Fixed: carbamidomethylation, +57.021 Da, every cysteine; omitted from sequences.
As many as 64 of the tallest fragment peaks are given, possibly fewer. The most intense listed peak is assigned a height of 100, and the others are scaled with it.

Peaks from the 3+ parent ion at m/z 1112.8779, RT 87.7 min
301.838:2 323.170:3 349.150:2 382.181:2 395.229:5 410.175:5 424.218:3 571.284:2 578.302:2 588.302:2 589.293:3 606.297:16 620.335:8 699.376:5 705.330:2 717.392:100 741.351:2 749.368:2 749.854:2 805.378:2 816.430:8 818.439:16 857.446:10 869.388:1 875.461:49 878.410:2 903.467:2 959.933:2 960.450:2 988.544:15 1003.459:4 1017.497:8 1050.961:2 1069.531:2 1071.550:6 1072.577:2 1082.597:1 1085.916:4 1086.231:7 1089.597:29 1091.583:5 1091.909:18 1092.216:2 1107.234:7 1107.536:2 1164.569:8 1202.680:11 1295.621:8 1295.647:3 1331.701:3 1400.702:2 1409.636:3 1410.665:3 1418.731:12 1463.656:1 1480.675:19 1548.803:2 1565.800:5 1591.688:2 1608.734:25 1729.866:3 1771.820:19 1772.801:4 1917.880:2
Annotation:
323.17  internal PPQ
349.15  internal SNF
382.18  a4
395.23  y3
410.18  b4
424.22  internal TPPQ
571.28  internal PPQTF
578.30  a6
606.30  b6
620.34  y5
699.38  y6-H2O
705.33  b13 2+
717.39  y6
816.43  b8
818.44  y7
857.45  y8-H2O
875.46  y8
903.47  b9
959.93  b17 2+
988.54  y9
1003.46  b18 2+
1017.50  b10
1072.58  y10-NH3
1089.60  y10
1164.57  b11
1202.68  y11
1295.62  b12
1331.70  y12
1409.64  b13
1418.73  y13
1463.66  b14-NH3
1480.68  b14
1548.80  y14-NH3
1565.80  y14
1608.73  b15
1771.82  b16
Peptide call: TGNHPVPISNFMNAQYFSEITLGTPPQTFK
Chance of being right: 90%
Competing matches: none in contention
Modified residues: none | Molecular formula: C152H226N38O45S | Calculated monoisotopic mass: 3335.6285 Da | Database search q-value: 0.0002 | Protein: Peptidase A1 domain-containing protein (SMACR_03712, A0A8S8ZYK3) | Protein positions: 70-99 | Measured neutral mass: 3335.612 Da | Specificity: one end was not made by the enzyme | Residues whose order the peaks leave open: T1-H4, P5-V6, P7-I8, P26-Q27, T28-K30

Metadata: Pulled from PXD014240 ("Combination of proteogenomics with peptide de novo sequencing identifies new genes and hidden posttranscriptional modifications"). Source species: Sordaria macrospora. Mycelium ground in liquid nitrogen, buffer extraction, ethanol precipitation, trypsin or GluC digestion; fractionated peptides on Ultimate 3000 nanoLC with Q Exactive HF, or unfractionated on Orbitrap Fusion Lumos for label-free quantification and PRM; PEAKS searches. The sample: strain: R19027 (wild type); genotype: wild type; genome: PRJNA391581; material: mycelium; time: 7 days; medium: BMM liquid medium; method: trypsin digestion, pH 8. The protease here was trypsin.